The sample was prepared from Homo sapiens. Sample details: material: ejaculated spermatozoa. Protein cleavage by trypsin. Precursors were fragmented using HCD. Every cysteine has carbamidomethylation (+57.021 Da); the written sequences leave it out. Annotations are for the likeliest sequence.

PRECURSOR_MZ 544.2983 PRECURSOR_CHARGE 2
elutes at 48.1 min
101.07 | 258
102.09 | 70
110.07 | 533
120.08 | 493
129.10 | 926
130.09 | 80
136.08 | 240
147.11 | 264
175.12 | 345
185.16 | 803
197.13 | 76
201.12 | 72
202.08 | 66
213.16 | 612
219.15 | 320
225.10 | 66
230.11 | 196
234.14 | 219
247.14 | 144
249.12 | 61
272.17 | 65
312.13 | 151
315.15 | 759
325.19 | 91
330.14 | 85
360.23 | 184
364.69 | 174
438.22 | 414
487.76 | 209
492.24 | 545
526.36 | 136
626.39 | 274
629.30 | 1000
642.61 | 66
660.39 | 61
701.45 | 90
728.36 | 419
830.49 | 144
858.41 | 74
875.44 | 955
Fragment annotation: 629.30 -> y5 | 875.44 -> y7 | 185.16 -> a2 | 315.15 -> y5 2+ | 213.16 -> b2 | 492.24 -> y4 | 110.07 -> Imm-H | 120.08 -> Imm-F | 728.36 -> y6 | 438.22 -> y7 2+ | 175.12 -> y1 | 219.15 -> internal-VF-CO | 487.76 -> y8 2+ | 360.23 -> b3 | 364.69 -> y6 2+ | 247.14 -> internal-VF | 858.41 -> y7-NH3 | 225.10 -> internal-HS
What it could be:
- LVFVHSTER (confidence 99%)
Chemical formula: C49H78N14O14
Backbone bonds with an ion: 6 of 8
Protein's organism: Homo sapiens
Observed mass: 1086.582 Da